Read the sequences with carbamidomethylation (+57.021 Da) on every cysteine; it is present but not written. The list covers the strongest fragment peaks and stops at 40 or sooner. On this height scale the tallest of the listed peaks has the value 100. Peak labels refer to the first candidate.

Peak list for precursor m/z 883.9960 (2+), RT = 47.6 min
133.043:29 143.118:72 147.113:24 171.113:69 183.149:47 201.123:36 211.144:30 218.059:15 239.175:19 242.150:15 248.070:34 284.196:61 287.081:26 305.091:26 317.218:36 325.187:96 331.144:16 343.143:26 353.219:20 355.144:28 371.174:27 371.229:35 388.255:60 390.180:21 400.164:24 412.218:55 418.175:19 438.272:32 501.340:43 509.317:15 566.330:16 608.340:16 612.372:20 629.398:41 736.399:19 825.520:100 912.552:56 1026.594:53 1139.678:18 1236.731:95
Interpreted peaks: {"147.113": "y1+ +K", "317.218": "y3+ +GL", "388.255": "y4+ +A", "501.340": "y5+ +L", "629.398": "y6+ +Q", "825.520": "y8+ +PV", "912.552": "y9+ +S", "1026.594": "y10+ +N", "1139.678": "y11+ +L", "1236.731": "y12+ +P", "171.113": "b2+ +GI", "284.196": "b3+ +I", "371.229": "b4+ +S", "612.372": "y6-NH3+", "353.219": "b4-H2O+", "143.118": "a2+", "183.149": "internal PL-CO", "201.123": "internal IS", "211.144": "internal PL", "242.150": "internal QL", "248.070": "internal SC", "325.187": "internal PLN", "371.174": "internal CPL", "412.218": "internal PLNS", "438.272": "internal PVQL", "566.330": "internal PVQLAG", "608.340": "internal PLNSPV", "133.043": "imm(C(cam))"}
Candidate sequences: {"GIISCPLNSPVQLAGLK": "99%"}
Theoretical neutral mass: 1765.9760 Da
Precursor error: +0.8 ppm
Intensity explained: 83%
Cleavages seen: 13 of 16

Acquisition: The fragments were produced by HCD. The sample consists of synthetic peptides.